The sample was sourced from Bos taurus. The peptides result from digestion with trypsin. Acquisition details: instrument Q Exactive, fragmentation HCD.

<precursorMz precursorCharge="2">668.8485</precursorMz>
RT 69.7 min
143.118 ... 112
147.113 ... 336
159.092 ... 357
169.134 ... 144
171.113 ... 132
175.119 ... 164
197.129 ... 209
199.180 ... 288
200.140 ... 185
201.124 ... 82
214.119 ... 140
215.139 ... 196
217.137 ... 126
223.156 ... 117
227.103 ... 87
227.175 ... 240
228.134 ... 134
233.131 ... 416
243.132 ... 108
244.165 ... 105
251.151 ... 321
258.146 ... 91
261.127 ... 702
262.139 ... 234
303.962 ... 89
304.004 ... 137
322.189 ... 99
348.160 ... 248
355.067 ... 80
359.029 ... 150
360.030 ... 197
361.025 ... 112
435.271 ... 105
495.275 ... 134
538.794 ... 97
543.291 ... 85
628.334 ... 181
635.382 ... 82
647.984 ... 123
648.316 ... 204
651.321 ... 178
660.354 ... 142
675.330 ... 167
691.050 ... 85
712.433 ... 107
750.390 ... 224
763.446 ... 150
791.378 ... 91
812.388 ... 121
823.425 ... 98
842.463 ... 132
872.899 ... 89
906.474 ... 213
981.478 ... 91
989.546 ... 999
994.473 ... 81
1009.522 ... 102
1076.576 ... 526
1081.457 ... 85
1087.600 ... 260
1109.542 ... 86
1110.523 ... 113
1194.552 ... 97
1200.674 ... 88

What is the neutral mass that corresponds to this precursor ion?
In daltons, 1335.682, from (m/z − 1.00728) × 2.

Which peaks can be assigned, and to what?
175.119: y1
322.189: y2
435.271: y3
635.382: y5
763.446: y6
989.546: y8
495.275: y8^2
1076.576: y9
538.794: y9^2
261.127: b2
348.160: b3
197.129: b2-CH4SO
233.131: a2

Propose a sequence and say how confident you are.
M(+15.99)LSPEQTVLFR [99%]

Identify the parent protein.
von Willebrand factor A domain-containing protein 5A (VWA5A, F1N0E6), residues 483 to 493.

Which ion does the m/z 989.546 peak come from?
m/z 989.546 is labelled y8, which refers to the last 8 residues (PEQTVLFR), charge 1+.

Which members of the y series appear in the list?
y1, y2, y3, y5, y6, y8 and y9.